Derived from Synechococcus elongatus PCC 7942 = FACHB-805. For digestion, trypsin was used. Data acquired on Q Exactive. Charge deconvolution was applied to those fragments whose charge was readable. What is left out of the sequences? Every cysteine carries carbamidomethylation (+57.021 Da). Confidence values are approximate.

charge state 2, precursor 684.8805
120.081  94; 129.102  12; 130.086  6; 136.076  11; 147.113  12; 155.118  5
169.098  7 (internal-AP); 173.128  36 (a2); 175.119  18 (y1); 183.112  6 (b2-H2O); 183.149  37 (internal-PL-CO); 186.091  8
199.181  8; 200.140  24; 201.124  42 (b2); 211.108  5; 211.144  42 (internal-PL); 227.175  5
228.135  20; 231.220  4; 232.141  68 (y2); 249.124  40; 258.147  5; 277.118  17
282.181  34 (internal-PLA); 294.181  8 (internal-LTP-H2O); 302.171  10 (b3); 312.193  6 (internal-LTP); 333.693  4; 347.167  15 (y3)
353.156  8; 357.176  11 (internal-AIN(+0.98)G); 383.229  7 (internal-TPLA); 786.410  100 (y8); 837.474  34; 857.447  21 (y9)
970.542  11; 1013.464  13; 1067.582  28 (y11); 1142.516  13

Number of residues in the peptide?
Peptide length = 14 residues.

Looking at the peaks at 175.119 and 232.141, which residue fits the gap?
The interval measures 57.022 and matches glycine (G), residue mass 57.021.

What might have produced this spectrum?
SLTPLAPASAIN(+0.98)GR [confident, 99%]

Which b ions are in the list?
b2 and b3.